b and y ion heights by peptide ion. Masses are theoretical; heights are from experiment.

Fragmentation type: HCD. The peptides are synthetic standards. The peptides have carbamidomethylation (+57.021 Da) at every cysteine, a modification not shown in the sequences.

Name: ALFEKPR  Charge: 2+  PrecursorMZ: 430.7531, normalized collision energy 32
175.119 7 y1
185.128 16 b2
265.158 1 y4²⁺
272.172 16 y2
332.197 2 b3
338.692 36 y5²⁺
395.235 11 y6²⁺
400.267 36 y3
529.309 50 y4
676.378 100 y5
789.462 4 y6

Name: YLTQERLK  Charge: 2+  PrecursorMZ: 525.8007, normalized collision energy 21
277.155 40 b2
387.727 60 y6²⁺
416.298 10 y3
444.269 20 y7²⁺
545.341 10 y4
673.399 20 y5
774.447 100 y6
904.489 10 b7

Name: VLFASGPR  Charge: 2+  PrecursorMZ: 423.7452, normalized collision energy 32
175.119 2 y1
213.160 18 b2
272.172 1 y2
329.193 5 y3
360.228 2 b3
416.225 24 y4
431.265 5 b4
487.262 37 y5
634.331 100 y6
747.415 14 y7

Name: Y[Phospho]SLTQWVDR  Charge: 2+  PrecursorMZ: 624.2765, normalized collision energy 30
175.119 23 y1
290.146 29 y2
331.069 26 b2
389.214 32 y3
402.704 2 y6²⁺
444.153 4 b3
545.201 14 b4
575.294 82 y4
673.259 2 b5
703.352 62 y5
804.400 100 y6
917.484 35 y7
1004.516 14 y8

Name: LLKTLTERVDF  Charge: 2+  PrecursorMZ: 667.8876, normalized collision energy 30
166.086 5 y1
227.175 14 b2
281.113 3 y2
355.270 9 b3
456.318 17 b4
478.300 4 b8²⁺
527.835 7 b9²⁺
536.283 5 y4
554.803 95 y9²⁺
569.402 4 b5
585.348 17 b10²⁺
611.346 21 y10²⁺
665.325 8 y5
766.373 37 y6
879.457 41 y7
980.505 100 y8
1108.600 36 y9

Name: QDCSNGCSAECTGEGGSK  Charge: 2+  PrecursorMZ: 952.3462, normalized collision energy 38
147.113 13 y1
234.145 20 y2
244.093 35 b2
291.166 23 y3
348.188 100 y4
404.123 19 b3
477.230 23 y5
491.155 2 b4
534.252 79 y6
605.198 1 b5
635.299 56 y7
662.220 5 b6
795.330 60 y8
822.250 1 b7
924.373 40 y9
995.410 29 y10
1082.442 39 y11
1242.473 12 y12
1299.494 19 y13
1413.537 5 y14
1500.569 2 y15

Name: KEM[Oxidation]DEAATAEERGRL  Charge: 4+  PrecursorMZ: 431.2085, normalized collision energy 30
132.102 4 y1
251.166 3 y4²⁺
258.145 2 b2
260.607 1 b4²⁺
311.170 2 y8³⁺
315.688 9 y5²⁺
325.129 6 b5²⁺
345.224 1 y3
380.209 8 y6²⁺
405.180 5 b3
415.728 32 y7²⁺
466.251 85 y8²⁺
501.770 100 y9²⁺
520.207 27 b4
537.289 55 y10²⁺
601.810 2 y11²⁺
649.250 22 b5
659.323 1 y12²⁺
720.287 13 b6
791.324 2 b7

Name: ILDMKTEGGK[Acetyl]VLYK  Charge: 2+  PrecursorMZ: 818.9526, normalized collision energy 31
147.113 63 y1
227.175 25 b2
310.176 44 y2
342.202 92 b3
423.260 32 y3
522.329 8 y4
558.292 12 b10²⁺
582.835 18 y10²⁺
648.355 21 y11²⁺
702.385 9 b6
705.869 32 y12²⁺
762.411 9 y13²⁺
806.477 44 y7
831.428 9 b7
935.520 33 y8
1036.567 100 y9
1164.662 38 y10
1214.645 18 b11
1295.703 14 y11
1327.729 7 b12

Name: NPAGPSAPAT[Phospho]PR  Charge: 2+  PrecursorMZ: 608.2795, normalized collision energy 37
175.119 15 y1
212.103 37 b2
272.172 100 y2
283.140 15 b3
340.162 5 b4
551.258 6 y11²⁺
595.283 3 b7
621.276 24 y5
692.313 4 y6
876.398 9 y8
933.419 8 y9

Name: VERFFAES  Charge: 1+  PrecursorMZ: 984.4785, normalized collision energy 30
229.118 14 b2
385.219 37 b3
453.198 5 y4
532.288 9 b4
679.356 9 b5
750.393 14 b6
756.367 47 y6
879.436 100 b7